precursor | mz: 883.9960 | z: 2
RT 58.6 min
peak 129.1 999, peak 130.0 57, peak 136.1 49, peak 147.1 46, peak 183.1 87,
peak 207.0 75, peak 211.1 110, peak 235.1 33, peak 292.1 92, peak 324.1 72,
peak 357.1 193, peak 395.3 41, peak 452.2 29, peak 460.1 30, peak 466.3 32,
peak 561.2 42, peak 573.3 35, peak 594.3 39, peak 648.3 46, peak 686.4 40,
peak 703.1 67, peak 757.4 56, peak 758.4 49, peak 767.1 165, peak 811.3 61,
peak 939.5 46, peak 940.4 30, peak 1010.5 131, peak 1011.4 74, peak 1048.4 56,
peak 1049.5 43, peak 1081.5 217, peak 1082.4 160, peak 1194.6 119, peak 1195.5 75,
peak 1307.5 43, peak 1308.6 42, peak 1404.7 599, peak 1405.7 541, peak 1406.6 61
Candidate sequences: {"AYKPLIAAQYSGFPIK": "99%"}
Formula: C86H131N19O21; Theoretical neutral mass: 1765.9767 Da; Bond coverage: 11 of 15; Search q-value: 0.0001; Precursor neutral mass: 1765.977 Da
Explained peaks:
peak 129.1 999 "y_1-H2O", peak 130.0 57 "unknown", peak 136.1 49 "imm. Y", peak 147.1 46 "y_1", peak 183.1 87 "unknown",
peak 207.0 75 "a_2", peak 211.1 110 "unknown", peak 235.1 33 "b_2", peak 292.1 92 "unknown", peak 324.1 72 "unknown",
peak 357.1 193 "y_3", peak 395.3 41 "unknown", peak 452.2 29 "unknown", peak 460.1 30 "b_4", peak 466.3 32 "unknown",
peak 561.2 42 "y_5", peak 573.3 35 "b_5", peak 594.3 39 "unknown", peak 648.3 46 "y_6", peak 686.4 40 "b_6",
peak 703.1 67 "unknown", peak 757.4 56 "b_7", peak 758.4 49 "unknown", peak 767.1 165 "y_14(2+)", peak 811.3 61 "y_7",
peak 939.5 46 "unknown", peak 940.4 30 "unknown", peak 1010.5 131 "y_9", peak 1011.4 74 "y_9 isotope", peak 1048.4 56 "unknown",
peak 1049.5 43 "unknown", peak 1081.5 217 "y_10", peak 1082.4 160 "y_10 isotope", peak 1194.6 119 "y_11", peak 1195.5 75 "y_11 isotope",
peak 1307.5 43 "y_12", peak 1308.6 42 "y_12 isotope", peak 1404.7 599 "y_13", peak 1405.7 541 "y_13 isotope", peak 1406.6 61 "unknown"

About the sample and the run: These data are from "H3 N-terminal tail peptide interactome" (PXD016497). Taxon: Xenopus laevis. The study asks why the histone variant H3.3, and in particular its serine 31, is required for Xenopus gastrulation. Biotinylated H3.3 N-terminal tail peptides (wild type, S31A, phospho-mimic S31D) were used as baits in pull-downs from interphase or mitotic Xenopus egg extracts to identify proteins attracted or repelled by the S31 change. The sample: material: egg extract; extract: biotinylated H3.3 N-terminal tail peptide pull-down, streptavidin beads. The protease used was trypsin. MS/MS on Orbitrap Fusion, fragmentation by HCD. Low-resolution MS/MS; allow 0.5 m/z on fragment masses.